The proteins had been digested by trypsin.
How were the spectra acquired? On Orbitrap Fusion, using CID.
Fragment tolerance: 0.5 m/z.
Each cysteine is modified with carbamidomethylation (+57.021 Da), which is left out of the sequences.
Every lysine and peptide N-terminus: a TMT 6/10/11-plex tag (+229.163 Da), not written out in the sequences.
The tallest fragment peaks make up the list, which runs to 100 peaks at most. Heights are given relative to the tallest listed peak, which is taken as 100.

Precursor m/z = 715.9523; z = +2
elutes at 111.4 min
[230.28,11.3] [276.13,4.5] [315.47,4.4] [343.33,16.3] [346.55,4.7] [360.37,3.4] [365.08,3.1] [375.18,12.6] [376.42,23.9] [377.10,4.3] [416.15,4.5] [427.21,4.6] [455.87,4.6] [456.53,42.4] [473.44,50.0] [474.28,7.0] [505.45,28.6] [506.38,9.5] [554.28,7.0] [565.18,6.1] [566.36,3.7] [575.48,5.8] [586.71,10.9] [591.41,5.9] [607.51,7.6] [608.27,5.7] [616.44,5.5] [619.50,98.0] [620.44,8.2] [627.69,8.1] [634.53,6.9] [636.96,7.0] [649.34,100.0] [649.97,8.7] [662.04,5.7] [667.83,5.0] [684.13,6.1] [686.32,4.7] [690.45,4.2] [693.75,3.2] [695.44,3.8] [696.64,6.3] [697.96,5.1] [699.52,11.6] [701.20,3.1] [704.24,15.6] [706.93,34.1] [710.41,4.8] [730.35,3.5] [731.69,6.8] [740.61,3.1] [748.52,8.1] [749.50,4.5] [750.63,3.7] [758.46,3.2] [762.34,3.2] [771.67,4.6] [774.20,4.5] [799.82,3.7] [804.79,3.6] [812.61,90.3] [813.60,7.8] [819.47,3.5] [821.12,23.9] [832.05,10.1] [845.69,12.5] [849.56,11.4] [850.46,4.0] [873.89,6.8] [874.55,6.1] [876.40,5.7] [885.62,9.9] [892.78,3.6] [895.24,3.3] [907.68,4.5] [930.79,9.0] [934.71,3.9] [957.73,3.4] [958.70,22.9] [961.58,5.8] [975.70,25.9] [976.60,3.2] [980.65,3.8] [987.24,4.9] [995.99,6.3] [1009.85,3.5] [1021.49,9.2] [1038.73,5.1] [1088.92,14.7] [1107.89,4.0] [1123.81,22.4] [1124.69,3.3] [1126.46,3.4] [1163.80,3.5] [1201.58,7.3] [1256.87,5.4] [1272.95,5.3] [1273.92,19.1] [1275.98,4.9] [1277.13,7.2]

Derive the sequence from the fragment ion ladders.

Precursor record: m/z 715.9523 | charge 2+ | neutral mass 1429.890 Da.

From a start of water plus a proton (19.018), the y ions read from the C-terminal end:
y1 376.42: +357.40 = K(+229.16)
y2 473.44: +97.02 = P
y3 586.71: +113.27 = L/I
y5 812.61: +225.90 = maybe E + P, or L/I + L/I; order not shown
y6 975.70: +163.09 = Y
y7 1088.92: +113.22 = L/I
Subtract the last y ion from the whole peptide (MH+): 341.98 = L/I with the terminal +229.16

b ions, from the N-terminus, starting at a proton (1.007):
b1 343.33: +342.32 = L/I with the terminal +229.16
b2 456.53: +113.20 = L/I
b3 619.50: +162.97 = Y
b5 845.69: +226.19 = maybe E + P, or L/I + L/I; order not shown
b6 958.70: +113.01 = L/I
(MH+ - H2O) less the final b ion: 454.19 = maybe K(+229.16) + P; order not shown

These steps get as far as LLY<gap 226.19>LPK, leaving the gaps open. Read L as L or I.

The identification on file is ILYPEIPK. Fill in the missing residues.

226.19 = PE (calculated 226.095)
Total: 1429.895 Da calculated, 1429.890 Da from the precursor.

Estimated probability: 0.99
Fragment annotation:
* 376.42 = y_1+
* 473.44 = y_2+
* 586.71 = y_3+
* 812.61 = y_5+
* 975.70 = y_6+
* 1088.92 = y_7+
* 343.33 = b_1+
* 456.53 = b_2+
* 619.50 = b_3+
* 845.69 = b_5+
* 958.70 = b_6+
* 957.73 = y_6-H2O+
* 315.47 = a_1+
* 706.93 = prec-H2O++
* 474.28 = y_2+ isotope
* 620.44 = b_3+ isotope
* 813.60 = y_5+ isotope
* 976.60 = y_6+ isotope